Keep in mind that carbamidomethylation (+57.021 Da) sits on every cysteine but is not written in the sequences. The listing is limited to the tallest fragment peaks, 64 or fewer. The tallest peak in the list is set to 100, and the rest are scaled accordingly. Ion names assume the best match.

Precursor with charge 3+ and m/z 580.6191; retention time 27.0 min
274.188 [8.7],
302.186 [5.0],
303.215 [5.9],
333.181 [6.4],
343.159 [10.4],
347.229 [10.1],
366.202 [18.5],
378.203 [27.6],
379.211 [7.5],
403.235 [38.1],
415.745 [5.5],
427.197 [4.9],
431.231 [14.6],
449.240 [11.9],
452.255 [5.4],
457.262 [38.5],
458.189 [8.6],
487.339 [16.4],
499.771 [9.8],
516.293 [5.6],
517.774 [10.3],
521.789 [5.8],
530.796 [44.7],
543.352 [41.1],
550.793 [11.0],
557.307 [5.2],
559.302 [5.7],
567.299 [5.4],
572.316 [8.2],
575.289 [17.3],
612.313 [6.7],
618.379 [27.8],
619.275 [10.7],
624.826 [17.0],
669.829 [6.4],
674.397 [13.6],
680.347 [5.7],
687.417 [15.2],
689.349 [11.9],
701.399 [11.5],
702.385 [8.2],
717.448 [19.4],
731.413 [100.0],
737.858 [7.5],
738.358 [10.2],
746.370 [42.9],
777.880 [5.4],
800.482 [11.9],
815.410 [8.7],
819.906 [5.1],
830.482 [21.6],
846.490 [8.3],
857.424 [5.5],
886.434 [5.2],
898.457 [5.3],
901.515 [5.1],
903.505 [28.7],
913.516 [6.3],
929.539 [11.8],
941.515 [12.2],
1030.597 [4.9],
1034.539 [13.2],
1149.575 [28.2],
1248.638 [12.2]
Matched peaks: 303.22 (y2 +RK) | 487.34 (y4 +AL) | 618.38 (y5 +M) | 717.45 (y6 +V) | 846.49 (y7 +E) | 903.51 (y8 +G) | 452.26 (y8²⁺) | 1034.54 (y9 +M) | 517.77 (y9²⁺) | 1149.58 (y10 +D) | 575.29 (y10²⁺) | 1248.64 (y11 +V) | 624.83 (y11²⁺) | 689.35 (y12²⁺ +E) | 746.37 (y13²⁺ +N) | 819.91 (y14²⁺ +F) | 680.35 (y12-H2O²⁺) | 737.86 (y13-NH3²⁺) | 343.16 (int NEV) | 458.19 (int NEVD) | 738.36 (y13-NH3²⁺ 13C)
Proposed peptides:
#1 TFNEVDMGEVMALRK | very high
PTMs: none
Chemical formula: C74H122N20O24S2
Theoretical neutral mass: 1738.8382 Da
Intensity explained: 34%
Bond coverage: 12 of 14
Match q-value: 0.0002
Protein match: Dihydrolipoyllysine-residue succinyltransferase component of 2-oxoglutarate dehydrogenase complex (sucB, Q1CZK2)
Location: 197-211
Termini: one end was not made by the enzyme
Order not fixed by the main ion series: A12-L13, R14-K15

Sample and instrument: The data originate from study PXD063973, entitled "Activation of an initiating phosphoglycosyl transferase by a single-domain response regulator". Sample species: Myxococcus xanthus DK 1622. Recorded for this sample: strain: DK1622 background; material: cells. Digestion was done with trypsin. Note that the data were acquired on Orbitrap Exploris 480 with HCD fragmentation.